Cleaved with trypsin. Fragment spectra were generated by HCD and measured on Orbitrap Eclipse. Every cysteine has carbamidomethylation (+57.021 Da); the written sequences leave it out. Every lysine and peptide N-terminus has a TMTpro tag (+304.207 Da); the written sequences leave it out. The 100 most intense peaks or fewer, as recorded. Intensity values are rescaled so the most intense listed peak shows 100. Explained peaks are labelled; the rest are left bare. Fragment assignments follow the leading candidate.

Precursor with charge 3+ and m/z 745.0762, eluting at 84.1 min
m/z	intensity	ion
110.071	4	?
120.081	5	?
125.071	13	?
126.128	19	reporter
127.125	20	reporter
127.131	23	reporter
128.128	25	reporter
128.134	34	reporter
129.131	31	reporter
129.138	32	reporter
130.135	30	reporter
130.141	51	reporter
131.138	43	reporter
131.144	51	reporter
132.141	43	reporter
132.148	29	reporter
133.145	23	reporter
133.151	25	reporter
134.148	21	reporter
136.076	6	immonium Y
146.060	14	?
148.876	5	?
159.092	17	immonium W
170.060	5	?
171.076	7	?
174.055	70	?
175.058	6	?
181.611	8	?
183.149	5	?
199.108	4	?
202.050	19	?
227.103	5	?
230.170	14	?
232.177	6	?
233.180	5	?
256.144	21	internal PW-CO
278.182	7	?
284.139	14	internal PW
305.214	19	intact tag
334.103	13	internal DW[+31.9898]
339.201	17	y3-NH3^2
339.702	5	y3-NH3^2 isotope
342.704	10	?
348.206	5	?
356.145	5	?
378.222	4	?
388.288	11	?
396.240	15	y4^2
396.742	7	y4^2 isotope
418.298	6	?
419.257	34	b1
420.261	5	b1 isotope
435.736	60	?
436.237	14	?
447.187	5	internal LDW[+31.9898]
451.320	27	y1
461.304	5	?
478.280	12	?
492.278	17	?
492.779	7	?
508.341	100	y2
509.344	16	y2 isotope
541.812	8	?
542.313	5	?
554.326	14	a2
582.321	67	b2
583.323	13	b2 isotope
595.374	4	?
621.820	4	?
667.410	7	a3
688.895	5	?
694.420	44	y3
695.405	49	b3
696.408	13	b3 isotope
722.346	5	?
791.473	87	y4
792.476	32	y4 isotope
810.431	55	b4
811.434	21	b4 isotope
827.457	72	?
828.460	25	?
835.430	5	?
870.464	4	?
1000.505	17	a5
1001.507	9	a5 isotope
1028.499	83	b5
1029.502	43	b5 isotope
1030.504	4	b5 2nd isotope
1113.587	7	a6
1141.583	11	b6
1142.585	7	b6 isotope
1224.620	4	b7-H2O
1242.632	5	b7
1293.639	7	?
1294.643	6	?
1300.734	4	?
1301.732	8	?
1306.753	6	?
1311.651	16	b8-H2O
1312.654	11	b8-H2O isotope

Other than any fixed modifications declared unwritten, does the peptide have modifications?
Yes. Modification(s): dioxidation on W5.

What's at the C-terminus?
Lysine [K].

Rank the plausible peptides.
NYLDW[+31.9898]LTSIPWGK
Confidence: 0.90

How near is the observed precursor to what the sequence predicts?
The expected m/z is 745.0765, making the error -0.4 ppm.